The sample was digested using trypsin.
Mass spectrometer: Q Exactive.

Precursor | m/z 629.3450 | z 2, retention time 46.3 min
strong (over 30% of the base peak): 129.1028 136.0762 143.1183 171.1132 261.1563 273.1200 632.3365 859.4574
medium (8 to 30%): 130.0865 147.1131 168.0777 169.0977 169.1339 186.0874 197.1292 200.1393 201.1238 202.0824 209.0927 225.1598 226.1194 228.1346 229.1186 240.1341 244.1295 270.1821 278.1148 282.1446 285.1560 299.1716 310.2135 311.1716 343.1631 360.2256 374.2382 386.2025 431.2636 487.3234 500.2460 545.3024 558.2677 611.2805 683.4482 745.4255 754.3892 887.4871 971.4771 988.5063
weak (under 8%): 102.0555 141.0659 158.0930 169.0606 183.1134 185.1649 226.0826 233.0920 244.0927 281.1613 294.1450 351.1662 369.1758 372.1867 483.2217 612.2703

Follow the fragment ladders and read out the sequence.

A neutral mass of 1256.675 Da follows from the precursor at m/z 629.3450 with charge 2+.

y-ion series, C-terminus onward, starting at 19.018 (water plus a proton):
y1 147.1131: +128.0953 = K
y2 261.1563: +114.0432 = N
y3 360.2256: +99.0693 = V
y4 431.2636: +71.0380 = A
y5 545.3024: +114.0388 = N
y6 632.3365: +87.0341 = S
y7 745.4255: +113.0890 = L/I
y8 859.4574: +114.0319 = N
y9 988.5063: +129.0489 = E
Delta (MH+ - last y): 269.18 = a gap (could be L/I + R, in either order)

b ions: N-terminus first, starting mass one proton (1.007):
b2 171.1132: +170.1059 = a gap (could be A + V, or G + L/I, in either order)
b3 270.1821: +99.0689 = V

These singly charged ions give only part of the sequence: [gap 170.1059]VENLSNAVNK. L is written for L/I.

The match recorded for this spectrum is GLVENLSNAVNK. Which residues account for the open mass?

170.1059: GL, 170.106 by calculation
The whole peptide comes to 1256.672 Da, against 1256.675 measured.

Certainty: firm
Annotated peaks: 147.1131: y1+; 261.1563: y2+; 360.2256: y3+; 431.2636: y4+; 545.3024: y5+; 632.3365: y6+; 745.4255: y7+; 859.4574: y8+; 988.5063: y9+; 171.1132: b2+; 270.1821: b3+; 129.1028: y1-H2O+; 130.0865: y1-NH3+; 244.1295: y2-NH3+; 971.4771: y9-NH3+; 143.1183: a2+; 183.1134: internal LS-H2O; 200.1393: internal NL-CO; 201.1238: internal LS; 202.0824: internal SN; 226.0826: internal EN-H2O; 228.1346: internal NL; 229.1186: internal VE; 244.0927: internal EN; 273.1200: internal SNA; 285.1560: internal NAV; 343.1631: internal VEN; 372.1867: internal SNAV; 386.2025: internal LSNA; 102.0555: imm(E)
Probably mixed in: QGIYNPVILNK, charge 2, m/z 629.87; its peaks: 186.0874: b2+; 299.1716: b3+; 374.2382: y3+; 487.3234: y4+; 683.4482: y6+